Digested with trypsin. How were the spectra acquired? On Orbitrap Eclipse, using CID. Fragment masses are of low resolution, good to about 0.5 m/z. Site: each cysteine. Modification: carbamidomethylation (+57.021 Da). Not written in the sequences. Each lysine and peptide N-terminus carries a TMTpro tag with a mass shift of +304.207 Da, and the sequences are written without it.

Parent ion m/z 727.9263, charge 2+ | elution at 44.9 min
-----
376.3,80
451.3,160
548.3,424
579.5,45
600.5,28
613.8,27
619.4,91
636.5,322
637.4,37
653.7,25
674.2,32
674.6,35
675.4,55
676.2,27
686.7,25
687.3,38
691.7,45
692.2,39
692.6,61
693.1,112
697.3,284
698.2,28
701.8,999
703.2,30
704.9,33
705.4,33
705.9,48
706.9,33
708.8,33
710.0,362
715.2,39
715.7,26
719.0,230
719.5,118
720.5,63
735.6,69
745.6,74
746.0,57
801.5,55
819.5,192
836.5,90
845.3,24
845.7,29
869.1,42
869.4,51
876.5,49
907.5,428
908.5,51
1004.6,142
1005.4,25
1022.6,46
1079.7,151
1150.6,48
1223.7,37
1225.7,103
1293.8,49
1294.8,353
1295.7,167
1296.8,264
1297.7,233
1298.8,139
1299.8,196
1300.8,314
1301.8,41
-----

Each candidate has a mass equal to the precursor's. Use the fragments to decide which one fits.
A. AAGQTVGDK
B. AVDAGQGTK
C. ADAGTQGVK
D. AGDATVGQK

D: AGDATVGQK. Matched b and y ions: 4 for A, 4 for B, 8 for C and 15 for D.

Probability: 99%
Peak assignments: y1 = 451.3; y2 = 579.5; y3 = 636.5; y4 = 735.6; y5 = 836.5; y6 = 907.5; y7 = 1022.6; y8 = 1079.7; b1 = 376.3; b3 = 548.3; b4 = 619.4; b5 = 720.5; b6 = 819.5; b7 = 876.5; b8 = 1004.6; b6-H2O = 801.5; precursor-H2O(2+) = 719.0; y3 13C = 637.4; y6 13C = 908.5